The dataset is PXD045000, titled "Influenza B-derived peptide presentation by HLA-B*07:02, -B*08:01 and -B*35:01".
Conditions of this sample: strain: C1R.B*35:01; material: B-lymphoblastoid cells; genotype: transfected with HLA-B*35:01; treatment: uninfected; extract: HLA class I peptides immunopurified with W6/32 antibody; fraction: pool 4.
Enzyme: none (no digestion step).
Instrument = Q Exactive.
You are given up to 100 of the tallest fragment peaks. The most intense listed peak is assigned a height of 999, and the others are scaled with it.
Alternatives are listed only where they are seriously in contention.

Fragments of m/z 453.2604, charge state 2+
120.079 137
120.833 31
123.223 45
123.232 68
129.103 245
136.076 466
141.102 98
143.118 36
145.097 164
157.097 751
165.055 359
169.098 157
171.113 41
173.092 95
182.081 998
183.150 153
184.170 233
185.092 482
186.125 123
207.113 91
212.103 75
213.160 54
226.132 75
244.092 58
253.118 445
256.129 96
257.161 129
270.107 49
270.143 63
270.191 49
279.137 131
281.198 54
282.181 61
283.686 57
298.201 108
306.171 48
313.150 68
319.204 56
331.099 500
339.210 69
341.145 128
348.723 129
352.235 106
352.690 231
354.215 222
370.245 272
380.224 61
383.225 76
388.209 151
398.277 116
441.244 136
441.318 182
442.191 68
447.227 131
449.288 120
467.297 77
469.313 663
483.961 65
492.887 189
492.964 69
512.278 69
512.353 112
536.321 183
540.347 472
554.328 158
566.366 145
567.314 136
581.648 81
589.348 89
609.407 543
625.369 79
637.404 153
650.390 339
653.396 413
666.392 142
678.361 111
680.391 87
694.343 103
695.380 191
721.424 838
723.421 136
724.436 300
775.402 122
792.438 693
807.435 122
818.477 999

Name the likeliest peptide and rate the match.
SPAGKLVAY [99%]

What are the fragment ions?
y1 (182.081); y2 (253.118); y6 (650.390); y7 (721.424); y8 (818.477); b2 (185.092); b3 (256.129); b4 (313.150); b5 (441.244); b6 (554.328); b7 (653.396); b8 (724.436); b6-H2O (536.321); a2 (157.097); int AGK (257.161); int PAGK (354.215); int AGKL (370.245); int GKLV (398.277); int PAGKL (467.297); int PAGKLV (566.366); Imm-Y (136.076)

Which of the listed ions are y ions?
y1, y2, y6, y7 and y8.

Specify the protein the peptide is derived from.
MAX gene-associated protein (MGA, Q8IWI9), residues 1457 to 1465.

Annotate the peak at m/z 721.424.
It is y7 at m/z 721.424: the last 7 residues (AGKLVAY), charge 1+.

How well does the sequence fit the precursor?
Against the calculated m/z of 453.2582, the error is +4.9 ppm.